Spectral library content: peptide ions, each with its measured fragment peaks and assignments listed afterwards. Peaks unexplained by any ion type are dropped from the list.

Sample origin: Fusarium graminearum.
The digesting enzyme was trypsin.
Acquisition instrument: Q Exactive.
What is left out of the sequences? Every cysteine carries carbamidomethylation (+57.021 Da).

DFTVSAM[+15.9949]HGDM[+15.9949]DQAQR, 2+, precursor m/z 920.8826
175.120 | 0.18 <y1>
235.110 | 0.20 <a2>
263.103 | 0.27 <b2>
346.140 | 0.45 <b3-H2O>
364.151 | 0.33 <b3>
445.210 | 0.20 <b4-H2O>
463.220 | 0.08 <b4>
502.274 | 0.50 <y4>
505.226 | 0.12 <y9-CH4SO++>
537.227 | 0.18 <y9++>
657.782 | 0.30 <y12-CH4SO++>
689.777 | 0.18 <y12++>
700.339 | 0.12 <y6-CH4SO>
764.333 | 0.14 <y6>
831.373 | 0.10 <y15-CH4SO++>
863.366 | 0.09 <y15++>
872.390 | 0.33 <y8-CH4SO>
888.886 | 1.00 <p-CH4SO++>
936.389 | 0.40 <y8>
1009.446 | 0.36 <y9-CH4SO>
1073.453 | 0.31 <y9>
1156.478 | 0.23 <y10-CH4SO>
1227.514 | 0.19 <y11-CH4SO>
1291.513 | 0.08 <y11>
1378.554 | 0.13 <y12>
Match confidence: very high